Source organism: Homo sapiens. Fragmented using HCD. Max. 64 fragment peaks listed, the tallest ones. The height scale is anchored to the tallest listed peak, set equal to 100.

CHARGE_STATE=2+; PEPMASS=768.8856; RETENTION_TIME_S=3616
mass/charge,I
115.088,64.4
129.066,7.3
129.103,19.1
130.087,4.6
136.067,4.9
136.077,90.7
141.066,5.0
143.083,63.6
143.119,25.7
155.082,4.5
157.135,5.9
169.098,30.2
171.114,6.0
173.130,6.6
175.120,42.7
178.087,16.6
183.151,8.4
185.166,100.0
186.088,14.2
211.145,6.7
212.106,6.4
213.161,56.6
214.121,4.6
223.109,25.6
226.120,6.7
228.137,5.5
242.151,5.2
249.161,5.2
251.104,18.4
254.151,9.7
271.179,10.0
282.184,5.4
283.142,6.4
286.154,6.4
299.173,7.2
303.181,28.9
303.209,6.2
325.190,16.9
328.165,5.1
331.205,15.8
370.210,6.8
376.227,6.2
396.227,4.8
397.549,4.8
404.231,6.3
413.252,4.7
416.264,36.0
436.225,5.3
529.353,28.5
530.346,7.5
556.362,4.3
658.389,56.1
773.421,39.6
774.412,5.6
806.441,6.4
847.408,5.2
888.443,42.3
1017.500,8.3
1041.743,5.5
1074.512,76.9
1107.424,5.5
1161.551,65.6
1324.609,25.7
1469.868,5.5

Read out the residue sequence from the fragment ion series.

Given a precursor m/z of 768.8856 and a charge of 2+, the neutral mass equals 1535.757 Da.

y series read C-terminus first; origin at water plus a proton (19.018):
y1 175.120: +156.102 = R
y2 303.181: +128.061 = Q
y3 416.264: +113.083 = L/I
y4 529.353: +113.089 = L/I
y5 658.389: +129.036 = E
y6 773.421: +115.032 = D
y7 888.443: +115.022 = D
y8 1017.500: +129.057 = E
y9 1074.512: +57.012 = G
y10 1161.551: +87.039 = S
y11 1324.609: +163.058 = Y
Intact peptide (MH+) less the final y ion: 212.15 = perhaps L/I + V (order unknown)

b series, read from the N-terminus, starting from a proton (1.007):
b2 213.161: +212.154 = perhaps L/I + V (order unknown)
b3 376.227: +163.066 = Y

The steps fix {212.154}YSGEDDELLQR, where a mass stands for residues that they leave open. Each L may be isoleucine.

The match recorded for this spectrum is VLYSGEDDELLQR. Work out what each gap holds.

- VL: calculated 212.152, observed 212.154
The whole peptide comes to 1535.747 Da, against 1535.757 measured.

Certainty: very high, 99%
Peak assignments: 175.120 y1 | 303.181 y2 | 416.264 y3 | 529.353 y4 | 658.389 y5 | 773.421 y6 | 888.443 y7 | 1017.500 y8 | 1074.512 y9 | 1161.551 y10 | 1324.609 y11 | 213.161 b2 | 376.227 b3 | 286.154 y2-NH3 | 185.166 a2 | 223.109 YS-CO internal | 242.151 LQ internal | 251.104 YS internal | 136.077 imm(Y)